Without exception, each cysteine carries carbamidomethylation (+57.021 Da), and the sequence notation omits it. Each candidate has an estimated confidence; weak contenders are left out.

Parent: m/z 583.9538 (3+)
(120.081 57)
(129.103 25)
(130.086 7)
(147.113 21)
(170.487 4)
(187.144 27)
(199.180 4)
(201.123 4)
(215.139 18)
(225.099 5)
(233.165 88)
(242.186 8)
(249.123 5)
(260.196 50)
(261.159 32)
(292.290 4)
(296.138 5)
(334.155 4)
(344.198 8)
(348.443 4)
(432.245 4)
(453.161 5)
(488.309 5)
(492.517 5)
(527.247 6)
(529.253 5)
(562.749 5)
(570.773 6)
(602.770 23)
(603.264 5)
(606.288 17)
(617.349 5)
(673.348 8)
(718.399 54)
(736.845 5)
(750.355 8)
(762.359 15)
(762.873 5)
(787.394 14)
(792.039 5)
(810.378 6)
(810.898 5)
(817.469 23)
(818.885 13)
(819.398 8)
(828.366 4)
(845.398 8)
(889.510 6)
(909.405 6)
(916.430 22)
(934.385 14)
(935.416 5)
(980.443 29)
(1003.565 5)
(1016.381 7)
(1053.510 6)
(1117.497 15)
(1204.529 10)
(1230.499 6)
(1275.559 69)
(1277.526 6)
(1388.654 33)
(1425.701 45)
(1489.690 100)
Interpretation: LFTIASHAM(ox)SNEGDLK
Posterior probability: 99%
Other possibilities: none
Theoretical neutral mass: 1748.8403 Da
Precursor mass error: -0.4 ppm
Intensity explained: 74%
Precursor neutral mass: 1748.840 Da
Order not shown by the fragments: S10-E12, G13-D14
Fragment assignments: 120.081 imm. F | 129.103 y1-H2O | 130.086 y1-NH3 | 147.113 y1 | 187.144 internal TI-CO | 215.139 internal TI | 225.099 internal SH | 233.165 a2 | 242.186 y2-H2O | 249.123 internal FT | 260.196 y2 | 261.159 b2 | 296.138 internal ASH | 344.198 b3-H2O | 432.245 y4 | 529.253 b10-H2O 2+ | 602.770 y11 2+ | 736.845 y14-NH3 2+ | 762.359 y7 | 810.378 y15-NH3 2+ | 818.885 y15 2+ | 845.398 y8-CH4SO | 909.405 y8 | 916.430 y9-CH4SO | 980.443 y9 | 1117.497 y10 | 1204.529 y11 | 1275.559 y12 | 1388.654 y13 | 1425.701 y14-CH4SO | 1489.690 y14

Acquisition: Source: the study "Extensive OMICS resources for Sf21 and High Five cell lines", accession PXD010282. Organisms in this study: Spodoptera frugiperda and Trichoplusia ni. Sample conditions: strain: High Five; material: cells; extract: tryptic peptides, high pH reversed-phase prefractionated; method: MaxQuant Andromeda peak list, HCD FTMS. Protein cleavage by trypsin. Note that fragments of known charge are reported as if singly charged.